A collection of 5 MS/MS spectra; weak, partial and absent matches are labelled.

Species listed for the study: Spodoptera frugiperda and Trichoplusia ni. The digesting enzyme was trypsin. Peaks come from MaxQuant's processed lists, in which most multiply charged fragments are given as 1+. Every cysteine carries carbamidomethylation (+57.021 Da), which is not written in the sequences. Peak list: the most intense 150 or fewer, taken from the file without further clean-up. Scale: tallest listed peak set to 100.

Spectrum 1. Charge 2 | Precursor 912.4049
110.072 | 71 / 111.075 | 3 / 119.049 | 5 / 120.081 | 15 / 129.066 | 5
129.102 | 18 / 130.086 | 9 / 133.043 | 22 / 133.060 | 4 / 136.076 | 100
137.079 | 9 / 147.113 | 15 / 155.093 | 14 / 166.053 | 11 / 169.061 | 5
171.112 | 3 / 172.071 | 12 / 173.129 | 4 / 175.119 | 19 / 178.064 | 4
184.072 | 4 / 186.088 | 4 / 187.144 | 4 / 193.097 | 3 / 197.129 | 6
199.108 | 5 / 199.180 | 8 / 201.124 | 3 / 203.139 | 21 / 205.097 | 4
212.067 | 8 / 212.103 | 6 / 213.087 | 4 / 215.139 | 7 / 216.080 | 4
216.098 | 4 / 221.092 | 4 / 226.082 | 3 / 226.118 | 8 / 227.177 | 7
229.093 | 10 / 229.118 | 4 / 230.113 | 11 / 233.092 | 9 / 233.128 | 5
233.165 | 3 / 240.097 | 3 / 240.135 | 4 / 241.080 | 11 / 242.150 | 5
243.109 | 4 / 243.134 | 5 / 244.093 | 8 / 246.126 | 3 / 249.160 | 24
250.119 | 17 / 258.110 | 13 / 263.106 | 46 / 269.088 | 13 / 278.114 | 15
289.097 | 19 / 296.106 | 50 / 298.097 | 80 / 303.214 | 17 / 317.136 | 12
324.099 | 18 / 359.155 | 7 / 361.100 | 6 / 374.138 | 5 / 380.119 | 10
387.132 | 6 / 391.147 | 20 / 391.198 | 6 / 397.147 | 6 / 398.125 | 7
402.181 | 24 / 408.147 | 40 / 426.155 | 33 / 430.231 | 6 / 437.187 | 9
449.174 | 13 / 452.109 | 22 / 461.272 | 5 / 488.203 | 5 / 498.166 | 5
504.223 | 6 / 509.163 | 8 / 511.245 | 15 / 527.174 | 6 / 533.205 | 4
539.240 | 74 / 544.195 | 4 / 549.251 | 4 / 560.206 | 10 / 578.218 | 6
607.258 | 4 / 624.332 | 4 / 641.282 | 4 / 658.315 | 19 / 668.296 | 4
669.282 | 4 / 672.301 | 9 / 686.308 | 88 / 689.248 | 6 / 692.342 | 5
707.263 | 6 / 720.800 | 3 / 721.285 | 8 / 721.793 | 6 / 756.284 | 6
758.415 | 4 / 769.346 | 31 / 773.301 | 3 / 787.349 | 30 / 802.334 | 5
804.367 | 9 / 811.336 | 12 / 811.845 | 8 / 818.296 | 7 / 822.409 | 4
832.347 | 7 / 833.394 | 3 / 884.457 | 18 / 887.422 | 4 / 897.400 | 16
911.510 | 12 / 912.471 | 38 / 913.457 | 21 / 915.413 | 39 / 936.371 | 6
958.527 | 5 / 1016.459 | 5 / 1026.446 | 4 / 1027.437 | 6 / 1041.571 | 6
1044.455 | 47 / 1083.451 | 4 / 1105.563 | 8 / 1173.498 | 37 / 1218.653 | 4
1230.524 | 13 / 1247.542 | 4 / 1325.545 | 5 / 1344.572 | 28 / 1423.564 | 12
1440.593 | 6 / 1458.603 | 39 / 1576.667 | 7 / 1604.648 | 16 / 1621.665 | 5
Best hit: HCQLFTQEEGNNYIA (confidence 99%)
Modified residues: only the fixed ones
Chemical formula: C78H114N22O27S
Matched intensity: 58%
Bond coverage: 12 of 14
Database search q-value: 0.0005
Cleavage: one end was not made by the enzyme
Annotated peaks: 110.072 -> imm H, 111.075 -> imm H iso1, 120.081 -> imm F, 133.043 -> imm C(cam), 136.076 -> imm Y, 137.079 -> imm Y iso1, 172.071 -> internal GN, 203.139 -> y2, 212.103 -> internal TQ-H2O, 229.093 -> internal NN, 230.113 -> internal TQ, 240.097 -> internal QE-H2O, 242.150 -> internal QL, 250.119 -> internal NY-CO, 258.110 -> internal QE, 278.114 -> internal NY, 289.097 -> internal CQ, 298.097 -> b2, 359.155 -> internal TQE, 391.198 -> internal NYI, 402.181 -> internal CQL, 408.147 -> b3-H2O, 426.155 -> b3, 449.174 -> internal GNNY, 511.245 -> a4, 539.240 -> b4, 549.251 -> internal CQLF, 607.258 -> b10-NH3²⁺, 658.315 -> a5, 668.296 -> b5-H2O, 669.282 -> b5-NH3, 686.308 -> b5, 720.800 -> b12-H2O²⁺, 721.285 -> b12-NH3²⁺, 721.793 -> b12-NH3²⁺ iso1, 769.346 -> b6-H2O, 787.349 -> b6, 802.334 -> b13-H2O²⁺, 811.336 -> b13²⁺, 811.845 -> b13²⁺ iso1, 887.422 -> a7, 897.400 -> b7-H2O, 915.413 -> b7, 1016.459 -> a8, 1026.446 -> b8-H2O, 1027.437 -> b8-NH3, 1044.455 -> b8, 1173.498 -> b9, 1230.524 -> b10, 1344.572 -> b11, 1440.593 -> b12-H2O, 1458.603 -> b12, 1604.648 -> b13-NH3, 1621.665 -> b13

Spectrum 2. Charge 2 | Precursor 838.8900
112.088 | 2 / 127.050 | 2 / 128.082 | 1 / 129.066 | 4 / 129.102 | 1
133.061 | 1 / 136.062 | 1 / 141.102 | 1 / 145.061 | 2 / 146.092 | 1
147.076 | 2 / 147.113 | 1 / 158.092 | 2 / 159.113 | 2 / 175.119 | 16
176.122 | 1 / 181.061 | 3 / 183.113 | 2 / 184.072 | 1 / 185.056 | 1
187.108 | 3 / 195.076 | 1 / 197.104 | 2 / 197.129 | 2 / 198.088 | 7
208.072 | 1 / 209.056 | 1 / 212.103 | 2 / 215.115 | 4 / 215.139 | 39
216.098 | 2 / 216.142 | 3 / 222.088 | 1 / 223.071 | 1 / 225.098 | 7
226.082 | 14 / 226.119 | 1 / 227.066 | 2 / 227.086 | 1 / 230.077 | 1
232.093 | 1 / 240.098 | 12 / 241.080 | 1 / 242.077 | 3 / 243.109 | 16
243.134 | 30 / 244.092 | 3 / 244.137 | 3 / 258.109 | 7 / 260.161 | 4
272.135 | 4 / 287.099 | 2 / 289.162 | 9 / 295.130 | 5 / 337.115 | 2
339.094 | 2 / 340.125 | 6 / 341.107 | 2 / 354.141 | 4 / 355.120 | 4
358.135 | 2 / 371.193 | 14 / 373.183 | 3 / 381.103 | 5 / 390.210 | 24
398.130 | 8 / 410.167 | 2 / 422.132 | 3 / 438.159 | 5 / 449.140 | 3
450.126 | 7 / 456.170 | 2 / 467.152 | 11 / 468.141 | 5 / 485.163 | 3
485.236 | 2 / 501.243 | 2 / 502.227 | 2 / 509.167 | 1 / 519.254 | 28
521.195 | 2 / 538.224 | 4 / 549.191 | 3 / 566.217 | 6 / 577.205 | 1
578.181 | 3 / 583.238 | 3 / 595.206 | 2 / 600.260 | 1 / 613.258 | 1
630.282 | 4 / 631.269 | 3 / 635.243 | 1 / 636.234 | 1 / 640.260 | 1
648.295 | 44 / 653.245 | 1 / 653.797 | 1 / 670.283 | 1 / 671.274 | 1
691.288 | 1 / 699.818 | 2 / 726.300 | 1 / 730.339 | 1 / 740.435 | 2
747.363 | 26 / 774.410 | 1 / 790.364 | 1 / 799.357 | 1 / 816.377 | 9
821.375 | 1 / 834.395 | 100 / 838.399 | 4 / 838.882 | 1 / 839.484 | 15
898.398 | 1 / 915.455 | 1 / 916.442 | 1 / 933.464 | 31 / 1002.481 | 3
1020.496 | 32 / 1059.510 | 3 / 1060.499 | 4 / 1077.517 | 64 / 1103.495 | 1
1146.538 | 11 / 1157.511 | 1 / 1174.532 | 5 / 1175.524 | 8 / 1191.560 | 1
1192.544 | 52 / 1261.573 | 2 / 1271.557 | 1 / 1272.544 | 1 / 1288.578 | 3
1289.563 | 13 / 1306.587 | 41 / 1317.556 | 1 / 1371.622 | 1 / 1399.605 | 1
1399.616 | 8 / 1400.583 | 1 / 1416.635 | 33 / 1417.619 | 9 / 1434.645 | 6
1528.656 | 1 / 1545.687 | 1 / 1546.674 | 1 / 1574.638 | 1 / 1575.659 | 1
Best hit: LEQNN(deam)GSVSVEETNR (confidence 99%)
Modified residues: deamidation on N5
Chemical formula: C66H109N21O30
Matched intensity: 76%
Bond coverage: 13 of 14
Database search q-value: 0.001
Protein's organism: Spodoptera frugiperda
Annotated peaks: 112.088 -> imm R-NH3, 127.050 -> internal GS-H2O, 145.061 -> internal GS, 158.092 -> y1-NH3, 159.113 -> internal SV-CO, 175.119 -> y1, 176.122 -> y1 iso1, 187.108 -> internal SV, 198.088 -> internal TN-H2O, 215.115 -> internal QN-CO, 215.139 -> a2, 216.098 -> internal TN, 216.142 -> a2 iso1, 230.077 -> internal NN(deam), 240.098 -> internal EQ-H2O, 243.109 -> internal QN, 243.134 -> b2, 244.137 -> b2 iso1, 258.109 -> internal EQ, 272.135 -> y2-NH3, 287.099 -> internal NN(deam)G, 289.162 -> y2, 358.135 -> internal QNN(deam), 371.193 -> b3, 373.183 -> y3-NH3, 390.210 -> y3, 485.236 -> b4, 501.243 -> y4-H2O, 502.227 -> y4-NH3, 519.254 -> y4, 583.238 -> b5-NH3, 600.260 -> b5, 630.282 -> y5-H2O, 631.269 -> y5-NH3, 640.260 -> b6-NH3, 648.295 -> y5, 653.797 -> y12²⁺, 726.300 -> b7-H2O, 730.339 -> y6-NH3, 747.363 -> y6, 816.377 -> y7-H2O, 834.395 -> y7, 915.455 -> y8-H2O, 916.442 -> y8-NH3, 933.464 -> y8, 1002.481 -> y9-H2O, 1020.496 -> y9, 1059.510 -> y10-H2O, 1060.499 -> y10-NH3, 1077.517 -> y10, 1174.532 -> y11-H2O, 1175.524 -> y11-NH3, 1192.544 -> y11, 1288.578 -> y12-H2O, 1289.563 -> y12-NH3, 1306.587 -> y12, 1416.635 -> y13-H2O, 1417.619 -> y13-NH3, 1434.645 -> y13, 1545.687 -> y14-H2O

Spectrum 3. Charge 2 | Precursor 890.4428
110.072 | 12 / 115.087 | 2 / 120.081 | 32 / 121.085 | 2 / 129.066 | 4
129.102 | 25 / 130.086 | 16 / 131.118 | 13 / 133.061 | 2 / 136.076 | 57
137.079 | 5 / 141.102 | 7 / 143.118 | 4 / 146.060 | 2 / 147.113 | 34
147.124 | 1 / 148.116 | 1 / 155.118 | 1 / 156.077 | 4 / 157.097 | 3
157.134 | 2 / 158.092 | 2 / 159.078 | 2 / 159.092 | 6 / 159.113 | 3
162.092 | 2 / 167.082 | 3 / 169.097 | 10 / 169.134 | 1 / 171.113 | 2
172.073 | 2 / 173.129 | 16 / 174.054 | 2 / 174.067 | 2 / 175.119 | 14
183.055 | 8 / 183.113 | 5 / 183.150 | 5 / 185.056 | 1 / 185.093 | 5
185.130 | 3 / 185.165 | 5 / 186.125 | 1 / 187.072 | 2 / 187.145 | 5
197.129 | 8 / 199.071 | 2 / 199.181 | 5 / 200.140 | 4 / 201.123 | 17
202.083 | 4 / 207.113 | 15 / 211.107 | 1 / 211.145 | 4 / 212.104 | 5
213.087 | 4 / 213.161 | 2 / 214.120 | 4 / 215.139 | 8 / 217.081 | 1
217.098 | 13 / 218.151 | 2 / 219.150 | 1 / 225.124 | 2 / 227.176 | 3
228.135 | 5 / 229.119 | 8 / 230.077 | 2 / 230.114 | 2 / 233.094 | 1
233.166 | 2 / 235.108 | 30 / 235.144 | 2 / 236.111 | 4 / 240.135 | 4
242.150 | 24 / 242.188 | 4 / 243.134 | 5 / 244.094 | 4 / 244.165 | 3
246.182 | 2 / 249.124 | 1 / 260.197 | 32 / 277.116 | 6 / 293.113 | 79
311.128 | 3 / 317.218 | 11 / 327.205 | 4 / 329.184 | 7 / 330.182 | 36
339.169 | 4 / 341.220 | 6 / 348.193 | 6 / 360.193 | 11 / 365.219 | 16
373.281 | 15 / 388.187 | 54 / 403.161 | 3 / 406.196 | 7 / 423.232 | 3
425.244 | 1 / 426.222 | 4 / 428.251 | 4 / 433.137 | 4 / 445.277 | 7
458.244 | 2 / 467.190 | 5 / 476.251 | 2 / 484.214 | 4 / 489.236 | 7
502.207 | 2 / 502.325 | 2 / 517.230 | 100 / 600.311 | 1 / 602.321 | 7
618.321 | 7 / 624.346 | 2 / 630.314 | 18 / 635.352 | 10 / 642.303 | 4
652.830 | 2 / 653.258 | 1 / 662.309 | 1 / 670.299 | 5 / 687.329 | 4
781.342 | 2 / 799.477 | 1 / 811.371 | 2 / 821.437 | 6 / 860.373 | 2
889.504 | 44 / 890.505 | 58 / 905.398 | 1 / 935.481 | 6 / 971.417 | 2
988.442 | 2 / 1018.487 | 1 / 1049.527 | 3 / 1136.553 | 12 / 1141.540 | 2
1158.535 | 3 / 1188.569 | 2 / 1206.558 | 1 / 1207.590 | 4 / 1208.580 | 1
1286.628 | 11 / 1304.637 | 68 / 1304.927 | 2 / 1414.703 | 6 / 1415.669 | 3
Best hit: FSLQPASNNWW(kyn)QGLK (confidence 90%)
Modified residues: oxidation to kynurenine on W11
Chemical formula: C82H118N22O23
Matched intensity: 34%
Bond coverage: 13 of 14
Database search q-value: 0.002
Annotated peaks: 120.081 -> imm F, 121.085 -> imm F iso1, 129.102 -> y1-H2O, 130.086 -> y1-NH3, 147.113 -> y1, 148.116 -> y1 iso1, 159.092 -> imm W, 207.113 -> a2, 217.098 -> b2-H2O, 235.108 -> b2, 236.111 -> b2 iso1, 242.188 -> y2-H2O, 260.197 -> y2, 317.218 -> y3, 329.184 -> internal SLQ, 330.182 -> b3-H2O, 348.193 -> b3, 428.251 -> y4-NH3, 445.277 -> y4, 458.244 -> b4-H2O, 476.251 -> b4, 484.214 -> internal PASNN, 502.207 -> internal SNNW, 618.321 -> y5-NH3, 635.352 -> y5, 652.830 -> y11²⁺, 670.299 -> internal PASNNW, 821.437 -> y6, 935.481 -> y7, 1049.527 -> y8, 1136.553 -> y9, 1207.590 -> y10, 1286.628 -> y11-H2O, 1304.637 -> y11, 1414.703 -> y12-H2O, 1415.669 -> y12-NH3

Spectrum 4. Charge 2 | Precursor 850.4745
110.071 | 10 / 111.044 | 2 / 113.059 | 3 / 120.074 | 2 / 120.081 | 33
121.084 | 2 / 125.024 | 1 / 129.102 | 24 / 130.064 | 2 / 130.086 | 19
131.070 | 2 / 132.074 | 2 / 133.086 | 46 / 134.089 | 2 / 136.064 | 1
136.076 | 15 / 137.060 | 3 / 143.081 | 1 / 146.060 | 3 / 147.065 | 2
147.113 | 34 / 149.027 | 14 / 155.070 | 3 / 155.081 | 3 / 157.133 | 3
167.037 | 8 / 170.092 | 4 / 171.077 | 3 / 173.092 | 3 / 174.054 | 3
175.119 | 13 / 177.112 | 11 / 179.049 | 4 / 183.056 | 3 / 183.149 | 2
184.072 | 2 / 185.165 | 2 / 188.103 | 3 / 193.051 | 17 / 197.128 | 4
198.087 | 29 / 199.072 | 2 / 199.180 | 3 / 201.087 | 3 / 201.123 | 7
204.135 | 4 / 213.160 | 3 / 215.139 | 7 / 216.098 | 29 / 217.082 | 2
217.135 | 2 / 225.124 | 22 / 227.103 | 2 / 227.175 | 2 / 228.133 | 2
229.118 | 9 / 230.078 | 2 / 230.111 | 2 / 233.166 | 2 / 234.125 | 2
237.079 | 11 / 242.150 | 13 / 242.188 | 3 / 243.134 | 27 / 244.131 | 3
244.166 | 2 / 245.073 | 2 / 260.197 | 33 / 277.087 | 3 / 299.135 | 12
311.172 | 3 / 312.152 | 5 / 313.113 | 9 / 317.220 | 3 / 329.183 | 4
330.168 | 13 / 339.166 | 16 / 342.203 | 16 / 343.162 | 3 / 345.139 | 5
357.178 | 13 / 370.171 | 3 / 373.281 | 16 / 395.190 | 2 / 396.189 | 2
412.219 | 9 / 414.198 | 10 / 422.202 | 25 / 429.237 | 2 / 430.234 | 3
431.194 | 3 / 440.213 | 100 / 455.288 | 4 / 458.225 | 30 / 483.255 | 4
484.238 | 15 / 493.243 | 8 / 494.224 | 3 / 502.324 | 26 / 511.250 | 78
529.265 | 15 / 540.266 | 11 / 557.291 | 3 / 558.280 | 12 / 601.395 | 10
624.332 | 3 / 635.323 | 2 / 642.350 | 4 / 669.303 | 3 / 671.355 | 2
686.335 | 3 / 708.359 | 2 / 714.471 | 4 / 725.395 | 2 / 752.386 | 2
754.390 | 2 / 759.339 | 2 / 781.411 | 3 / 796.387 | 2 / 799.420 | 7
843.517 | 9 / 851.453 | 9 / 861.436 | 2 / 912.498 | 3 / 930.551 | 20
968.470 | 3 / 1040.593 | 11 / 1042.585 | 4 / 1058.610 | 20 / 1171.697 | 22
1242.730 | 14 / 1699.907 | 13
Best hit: (fo)-ITNTALQSELVEILK (confidence 90%)
Modified residues: formylation on the N-terminus
Chemical formula: C75H130N18O26
Matched intensity: 61%
Bond coverage: 13 of 14
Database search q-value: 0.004
Annotated peaks: 129.102 -> y1-H2O, 130.086 -> y1-NH3, 147.113 -> y1, 155.081 -> internal TA-H2O, 173.092 -> internal TA, 185.165 -> internal LV-CO, 188.103 -> internal TN-CO, 198.087 -> internal TN-H2O, 199.072 -> internal SE-H2O, 199.180 -> internal IL-CO, 201.123 -> internal VE-CO, 213.160 -> internal LV, 215.139 -> a2, 216.098 -> internal TN, 217.082 -> internal SE, 225.124 -> b2-H2O, 227.175 -> internal IL, 229.118 -> internal VE, 242.150 -> internal LQ, 242.188 -> y2-H2O, 243.134 -> b2, 260.197 -> y2, 329.183 -> a3, 330.168 -> internal SEL, 339.166 -> b3-H2O, 342.203 -> internal ELV, 345.139 -> internal QSE, 357.178 -> b3, 373.281 -> y3, 429.237 -> internal SELV, 440.213 -> b4-H2O, 455.288 -> internal LVEI, 458.225 -> b4, 502.324 -> y4, 511.250 -> b5-H2O, 529.265 -> b5, 601.395 -> y5, 624.332 -> b6-H2O, 642.350 -> b6, 714.471 -> y6, 843.517 -> y7, 930.551 -> y8, 968.470 -> b9-H2O, 1040.593 -> y9-H2O, 1058.610 -> y9, 1171.697 -> y10, 1242.730 -> y11

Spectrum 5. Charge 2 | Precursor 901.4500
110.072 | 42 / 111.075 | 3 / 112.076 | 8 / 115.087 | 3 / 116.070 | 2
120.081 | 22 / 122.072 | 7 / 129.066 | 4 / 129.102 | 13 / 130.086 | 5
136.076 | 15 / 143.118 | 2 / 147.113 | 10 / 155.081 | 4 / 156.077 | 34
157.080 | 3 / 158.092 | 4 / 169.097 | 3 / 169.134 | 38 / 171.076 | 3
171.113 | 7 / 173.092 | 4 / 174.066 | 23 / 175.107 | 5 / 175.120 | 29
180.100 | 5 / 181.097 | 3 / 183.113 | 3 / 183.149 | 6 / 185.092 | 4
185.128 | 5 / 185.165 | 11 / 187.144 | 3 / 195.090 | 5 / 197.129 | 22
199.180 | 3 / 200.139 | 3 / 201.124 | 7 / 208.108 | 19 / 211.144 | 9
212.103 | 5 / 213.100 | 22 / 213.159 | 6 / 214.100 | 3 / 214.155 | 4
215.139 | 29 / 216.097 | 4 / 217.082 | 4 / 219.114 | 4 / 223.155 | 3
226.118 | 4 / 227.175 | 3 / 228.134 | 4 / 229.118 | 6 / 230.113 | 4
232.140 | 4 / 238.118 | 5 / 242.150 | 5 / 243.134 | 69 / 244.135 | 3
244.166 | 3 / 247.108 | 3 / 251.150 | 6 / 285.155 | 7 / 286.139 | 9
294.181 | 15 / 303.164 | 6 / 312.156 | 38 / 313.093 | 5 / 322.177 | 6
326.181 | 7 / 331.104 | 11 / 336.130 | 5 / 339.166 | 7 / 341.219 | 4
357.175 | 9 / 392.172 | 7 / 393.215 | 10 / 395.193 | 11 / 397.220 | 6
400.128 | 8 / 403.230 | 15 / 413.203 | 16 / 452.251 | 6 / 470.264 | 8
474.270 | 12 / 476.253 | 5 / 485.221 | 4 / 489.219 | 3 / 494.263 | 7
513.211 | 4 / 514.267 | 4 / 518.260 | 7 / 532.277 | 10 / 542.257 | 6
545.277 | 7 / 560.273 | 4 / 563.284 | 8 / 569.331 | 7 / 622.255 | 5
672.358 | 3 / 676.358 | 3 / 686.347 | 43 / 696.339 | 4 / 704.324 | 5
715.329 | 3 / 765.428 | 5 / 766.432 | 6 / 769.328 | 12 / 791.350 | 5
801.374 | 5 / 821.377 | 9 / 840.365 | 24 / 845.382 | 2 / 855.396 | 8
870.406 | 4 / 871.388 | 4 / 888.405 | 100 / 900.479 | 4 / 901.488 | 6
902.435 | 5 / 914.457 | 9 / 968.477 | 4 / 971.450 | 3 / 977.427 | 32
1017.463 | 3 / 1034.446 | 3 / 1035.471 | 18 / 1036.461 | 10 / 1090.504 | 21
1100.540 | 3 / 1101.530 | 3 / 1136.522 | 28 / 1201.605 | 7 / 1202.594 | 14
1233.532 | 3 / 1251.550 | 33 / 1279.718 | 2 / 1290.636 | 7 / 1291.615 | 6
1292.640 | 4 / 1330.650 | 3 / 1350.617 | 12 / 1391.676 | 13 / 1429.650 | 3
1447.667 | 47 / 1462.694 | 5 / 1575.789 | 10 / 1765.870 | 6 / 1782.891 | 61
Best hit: Q(deam)PLATSLLHAFTECGR (confidence 55%); alternatively QPLATSLLHAFTECGR as its M+1 isotope (confidence 30%)
Either deamidation, or the instrument picked a heavier isotope.
Annotated peaks for the leading candidate: 110.072 -> imm H, 111.075 -> imm H iso1, 120.081 -> imm F, 158.092 -> y1-NH3, 175.120 -> y1, 232.140 -> y2, 322.177 -> b3-H2O, 392.172 -> y3, 393.215 -> b4-H2O, 489.219 -> y8²⁺, 494.263 -> b5-H2O, 622.255 -> y5, 696.339 -> y12²⁺, 769.328 -> y6, 840.365 -> y7, 977.427 -> y8, 1090.504 -> y9, 1290.636 -> y11, 1391.676 -> y12, 1462.694 -> y13, 1575.789 -> y14